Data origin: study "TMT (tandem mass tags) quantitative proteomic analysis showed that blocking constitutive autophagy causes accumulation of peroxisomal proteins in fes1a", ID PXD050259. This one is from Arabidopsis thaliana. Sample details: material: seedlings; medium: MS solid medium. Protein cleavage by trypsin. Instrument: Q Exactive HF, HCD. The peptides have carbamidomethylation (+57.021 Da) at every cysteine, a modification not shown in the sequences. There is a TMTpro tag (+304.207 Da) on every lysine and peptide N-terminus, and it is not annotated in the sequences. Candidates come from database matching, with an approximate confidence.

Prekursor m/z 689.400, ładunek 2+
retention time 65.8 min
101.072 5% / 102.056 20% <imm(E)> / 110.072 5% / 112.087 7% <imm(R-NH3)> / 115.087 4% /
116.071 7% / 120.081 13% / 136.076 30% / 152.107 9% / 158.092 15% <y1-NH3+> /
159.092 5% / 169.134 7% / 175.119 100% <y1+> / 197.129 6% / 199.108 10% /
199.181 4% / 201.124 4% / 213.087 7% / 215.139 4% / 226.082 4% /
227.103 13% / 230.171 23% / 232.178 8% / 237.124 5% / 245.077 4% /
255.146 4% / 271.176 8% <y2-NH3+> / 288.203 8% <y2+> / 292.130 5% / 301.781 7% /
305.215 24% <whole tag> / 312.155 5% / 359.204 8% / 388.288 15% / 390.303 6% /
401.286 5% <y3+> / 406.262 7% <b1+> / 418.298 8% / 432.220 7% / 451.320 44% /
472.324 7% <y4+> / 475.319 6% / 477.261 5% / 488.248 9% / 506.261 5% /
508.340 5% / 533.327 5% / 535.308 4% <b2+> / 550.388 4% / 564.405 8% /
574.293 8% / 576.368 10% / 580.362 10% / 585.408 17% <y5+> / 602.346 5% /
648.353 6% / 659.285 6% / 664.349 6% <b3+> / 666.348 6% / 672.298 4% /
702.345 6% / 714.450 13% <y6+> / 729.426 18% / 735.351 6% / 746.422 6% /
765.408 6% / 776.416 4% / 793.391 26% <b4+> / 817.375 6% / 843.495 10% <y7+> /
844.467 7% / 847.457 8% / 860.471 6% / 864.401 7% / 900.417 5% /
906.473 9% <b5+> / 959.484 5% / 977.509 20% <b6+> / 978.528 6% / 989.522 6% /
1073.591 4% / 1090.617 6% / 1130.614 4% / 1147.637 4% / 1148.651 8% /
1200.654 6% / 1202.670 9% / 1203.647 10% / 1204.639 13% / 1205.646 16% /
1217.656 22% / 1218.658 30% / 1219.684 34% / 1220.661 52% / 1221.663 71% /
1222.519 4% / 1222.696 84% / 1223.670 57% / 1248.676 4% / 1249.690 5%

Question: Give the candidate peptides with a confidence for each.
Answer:
1. TEEEIALLR (99%)

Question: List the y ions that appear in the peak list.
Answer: y1, y2, y3, y4, y5, y6 and y7.

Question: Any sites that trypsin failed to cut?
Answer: No.

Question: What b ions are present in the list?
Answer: b1, b2, b3, b4, b5 and b6.